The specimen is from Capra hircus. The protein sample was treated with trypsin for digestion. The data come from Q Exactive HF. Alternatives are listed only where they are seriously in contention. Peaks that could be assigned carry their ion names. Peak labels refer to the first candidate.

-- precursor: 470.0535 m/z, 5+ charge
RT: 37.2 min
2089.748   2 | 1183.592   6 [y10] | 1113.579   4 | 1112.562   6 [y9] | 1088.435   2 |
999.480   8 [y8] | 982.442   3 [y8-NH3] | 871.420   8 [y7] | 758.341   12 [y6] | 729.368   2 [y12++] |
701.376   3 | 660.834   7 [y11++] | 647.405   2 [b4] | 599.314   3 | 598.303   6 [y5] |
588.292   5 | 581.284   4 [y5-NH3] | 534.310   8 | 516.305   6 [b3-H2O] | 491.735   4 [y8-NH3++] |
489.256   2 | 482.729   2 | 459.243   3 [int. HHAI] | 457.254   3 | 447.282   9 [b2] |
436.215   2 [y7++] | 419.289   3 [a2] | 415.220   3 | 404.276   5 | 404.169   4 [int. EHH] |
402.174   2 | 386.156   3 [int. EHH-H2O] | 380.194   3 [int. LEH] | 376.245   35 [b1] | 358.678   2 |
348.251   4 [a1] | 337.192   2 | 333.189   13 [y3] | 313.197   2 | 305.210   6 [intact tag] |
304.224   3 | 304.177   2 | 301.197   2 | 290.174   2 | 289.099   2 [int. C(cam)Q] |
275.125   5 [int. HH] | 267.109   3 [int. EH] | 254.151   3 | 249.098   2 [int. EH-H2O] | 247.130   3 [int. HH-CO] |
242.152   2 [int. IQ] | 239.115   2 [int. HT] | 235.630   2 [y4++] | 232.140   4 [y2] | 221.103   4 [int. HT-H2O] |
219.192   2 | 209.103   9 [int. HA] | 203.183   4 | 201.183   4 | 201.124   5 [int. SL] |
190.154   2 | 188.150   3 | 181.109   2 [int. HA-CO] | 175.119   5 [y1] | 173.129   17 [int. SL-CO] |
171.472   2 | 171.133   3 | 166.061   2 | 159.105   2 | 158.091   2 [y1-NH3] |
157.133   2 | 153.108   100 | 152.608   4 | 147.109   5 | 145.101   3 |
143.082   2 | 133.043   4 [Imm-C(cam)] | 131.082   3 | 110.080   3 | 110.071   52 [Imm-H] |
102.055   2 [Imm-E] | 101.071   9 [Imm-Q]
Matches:
  (itraq8)-AASLLEHHAIQLC(cam)QHTGR, very high
Modified residues: an iTRAQ 8-plex tag on the N-terminus and carbamidomethylation on C13; Calculated monoisotopic mass: 2345.2329 Da; Share of listed intensity explained: 59%; Bond coverage: 15 of 17; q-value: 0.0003; From protein: Coiled-coil domain-containing protein 22 (CCDC22, A0A452DRZ6)